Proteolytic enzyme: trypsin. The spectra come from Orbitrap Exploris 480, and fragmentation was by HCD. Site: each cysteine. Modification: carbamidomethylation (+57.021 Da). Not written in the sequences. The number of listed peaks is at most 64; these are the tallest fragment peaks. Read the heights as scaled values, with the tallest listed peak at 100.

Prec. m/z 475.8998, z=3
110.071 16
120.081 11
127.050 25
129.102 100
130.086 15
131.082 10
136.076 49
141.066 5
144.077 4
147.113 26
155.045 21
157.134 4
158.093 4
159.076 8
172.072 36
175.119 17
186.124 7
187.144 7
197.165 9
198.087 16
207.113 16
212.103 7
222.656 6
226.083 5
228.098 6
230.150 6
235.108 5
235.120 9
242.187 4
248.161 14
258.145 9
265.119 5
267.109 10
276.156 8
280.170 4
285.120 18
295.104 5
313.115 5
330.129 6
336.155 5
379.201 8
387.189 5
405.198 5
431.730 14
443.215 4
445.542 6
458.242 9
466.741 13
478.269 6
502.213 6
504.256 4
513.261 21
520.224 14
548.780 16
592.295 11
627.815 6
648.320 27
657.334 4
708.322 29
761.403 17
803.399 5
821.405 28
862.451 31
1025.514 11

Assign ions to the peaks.
129.10 is y1-H2O, 130.09 is y1-NH3, 131.08 is int(AS-CO), 136.08 is imm(Y), 141.07 is int(AS-H2O), 144.08 is a2, 147.11 is y1, 155.05 is b2-NH3, 159.08 is int(AS), 172.07 is b2, 207.11 is int(AY-CO), 226.08 is b3-NH3, 235.11 is int(AY), 242.19 is int(IK), 258.15 is y2-H2O, 265.12 is int(YT), 276.16 is y2, 313.12 is b4-NH3, 336.16 is int(AYT), 387.19 is y3-H2O, 405.20 is y3, 431.73 is y7 2+, 502.21 is y4-H2O, 504.26 is y8-H2O 2+, 513.26 is y8 2+, 520.22 is y4, 548.78 is y9 2+, 592.30 is y10 2+, 627.82 is y11 2+, 648.32 is y5, 761.40 is y6, 862.45 is y7, 1025.51 is y8

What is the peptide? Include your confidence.
GNASAYTIKDEEK (99%)

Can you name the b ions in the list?
b2.

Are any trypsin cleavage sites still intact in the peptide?
1, namely after K9.

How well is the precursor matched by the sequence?
Taking 475.9001 as the calculated m/z, the error equals -0.5 ppm.